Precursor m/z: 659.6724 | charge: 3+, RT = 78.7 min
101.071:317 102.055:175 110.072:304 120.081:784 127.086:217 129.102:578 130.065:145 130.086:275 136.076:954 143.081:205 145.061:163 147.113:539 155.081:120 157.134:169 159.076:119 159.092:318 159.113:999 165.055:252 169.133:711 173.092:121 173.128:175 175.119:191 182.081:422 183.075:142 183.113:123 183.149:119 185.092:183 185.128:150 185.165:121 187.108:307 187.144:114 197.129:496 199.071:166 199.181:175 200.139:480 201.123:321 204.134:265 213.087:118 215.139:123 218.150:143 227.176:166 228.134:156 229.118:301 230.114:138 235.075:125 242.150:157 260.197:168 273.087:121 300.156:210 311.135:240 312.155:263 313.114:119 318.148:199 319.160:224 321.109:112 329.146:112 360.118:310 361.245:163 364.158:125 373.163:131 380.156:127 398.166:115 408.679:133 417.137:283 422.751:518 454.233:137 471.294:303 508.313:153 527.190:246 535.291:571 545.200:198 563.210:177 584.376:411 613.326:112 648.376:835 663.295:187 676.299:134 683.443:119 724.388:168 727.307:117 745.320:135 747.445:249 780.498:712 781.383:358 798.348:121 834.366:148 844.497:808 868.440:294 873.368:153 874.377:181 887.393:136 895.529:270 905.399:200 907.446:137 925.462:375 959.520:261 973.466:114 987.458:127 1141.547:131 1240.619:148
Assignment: EAQSM(+15.99)ISAAIDPVIGM(+15.99)LAK - almost certain
PTMs: oxidation on M5 and oxidation on M16; Formula: C84H145N21O29S2; Theoretical neutral mass: 1975.9959 Da; Mass error: -0.2 ppm; Explained intensity: 41%; Cleavages seen: 12 of 18; Order not fixed by the main ion series: E1-Q3, S4-M5, S7-A8, G15-L17
Peak assignments: {"147.113": "y1", "218.150": "y2", "535.291": "y5", "648.376": "y6", "747.445": "y7", "844.497": "y8", "422.751": "y8++", "959.520": "y9", "329.146": "b3", "563.210": "b5", "676.299": "b6", "834.366": "b8", "905.399": "b9", "129.102": "y1-H2O", "130.086": "y1-NH3", "200.139": "y2-H2O", "201.123": "y2-NH3", "471.294": "y5-CH4SO", "584.376": "y6-CH4SO", "683.443": "y7-CH4SO", "780.498": "y8-CH4SO", "895.529": "y9-CH4SO", "183.075": "b2-H2O", "311.135": "b3-H2O", "398.166": "b4-H2O", "545.200": "b5-H2O", "745.320": "b7-H2O", "887.393": "b9-H2O", "102.055": "a1", "173.092": "a2", "230.114": "internal-SAA", "300.156": "internal-AID", "312.155": "internal-DPV", "318.148": "internal-IGM(+15.99)", "101.071": "immonium Q"}

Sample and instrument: The origin of the sample is Drosophila melanogaster. Protease: trypsin. MS/MS on Q Exactive, fragmentation by HCD.